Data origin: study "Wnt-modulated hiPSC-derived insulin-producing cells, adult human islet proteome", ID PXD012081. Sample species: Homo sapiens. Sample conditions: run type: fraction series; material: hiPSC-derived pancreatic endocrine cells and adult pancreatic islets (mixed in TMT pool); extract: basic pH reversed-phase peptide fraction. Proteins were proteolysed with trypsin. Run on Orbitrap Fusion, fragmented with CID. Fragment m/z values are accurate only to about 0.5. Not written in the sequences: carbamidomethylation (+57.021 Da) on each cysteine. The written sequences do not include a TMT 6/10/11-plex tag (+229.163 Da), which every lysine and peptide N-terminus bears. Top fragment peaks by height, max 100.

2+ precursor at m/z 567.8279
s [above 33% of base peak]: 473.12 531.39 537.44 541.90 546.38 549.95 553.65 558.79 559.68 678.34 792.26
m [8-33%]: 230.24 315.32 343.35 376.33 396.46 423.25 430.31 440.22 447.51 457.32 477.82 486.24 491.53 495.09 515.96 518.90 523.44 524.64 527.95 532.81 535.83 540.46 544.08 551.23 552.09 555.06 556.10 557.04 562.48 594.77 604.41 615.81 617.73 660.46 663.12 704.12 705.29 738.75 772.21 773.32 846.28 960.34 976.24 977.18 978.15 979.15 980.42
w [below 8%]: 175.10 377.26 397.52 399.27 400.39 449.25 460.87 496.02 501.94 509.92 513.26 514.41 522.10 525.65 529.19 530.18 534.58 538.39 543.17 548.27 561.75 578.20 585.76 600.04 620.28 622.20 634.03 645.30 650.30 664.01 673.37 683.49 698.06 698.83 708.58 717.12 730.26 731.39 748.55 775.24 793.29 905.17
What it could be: {"LSTFPANR": "99%"}
Elemental formula: C48[13C]4H84N13[15N]O14 | Calculated monoisotopic mass: 1133.6396 Da | Error: +1.5 ppm | Taxon: Homo sapiens | Observed mass: 1133.641 Da | Order taken from the database: P5-A6
Peaks accounted for:
- y1, 175.10
- a1, 315.32
- b1, 343.35
- b2, 430.31
- y4, 457.32
- b3-H2O, 513.26
- b3, 531.39
- parent-H2O(2+), 558.79
- y5, 604.41
- b4, 678.34
- y6, 705.29
- y7, 792.26
- y7 iso1, 793.29
- b6, 846.28
- b7, 960.34